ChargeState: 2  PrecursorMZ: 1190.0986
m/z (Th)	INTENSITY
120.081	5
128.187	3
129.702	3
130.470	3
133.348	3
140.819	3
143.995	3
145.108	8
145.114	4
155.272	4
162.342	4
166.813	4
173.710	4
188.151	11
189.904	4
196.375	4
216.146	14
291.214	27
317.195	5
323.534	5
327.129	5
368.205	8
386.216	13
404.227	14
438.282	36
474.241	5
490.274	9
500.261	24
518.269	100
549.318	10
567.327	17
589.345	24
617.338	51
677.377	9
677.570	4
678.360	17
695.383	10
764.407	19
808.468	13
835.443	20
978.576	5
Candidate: (+144.10)-ATSNVFAMFDQSQIQEFK(+144.10)
Reliability: very high, 99%
Runners-up: none close
Theoretical neutral mass: 2378.1820 Da; Backbone bonds with an ion: 12 of 17; Precursor neutral mass: 2378.183 Da; Order taken from the database: M8-Q13
Annotation:
120.08	imm F
145.11	intact tag
188.15	a1
216.15	b1
291.21	y1
317.20	b2
386.22	b3-H2O
404.23	b3
438.28	y2
490.27	a4
500.26	b4-H2O
518.27	b4
549.32	y3-H2O
567.33	y3
589.35	a5
617.34	b5
677.38	y4-H2O
678.36	y4-NH3
695.38	y4
764.41	b6
808.47	y5
835.44	b7

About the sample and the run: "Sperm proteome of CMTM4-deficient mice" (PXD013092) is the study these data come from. Organism of origin: Mus musculus. Recorded for this sample: material: sperm; itraq mix: Cmtm4 knockout and wild type. The proteins underwent trypsin digestion. Acquired on Q Exactive.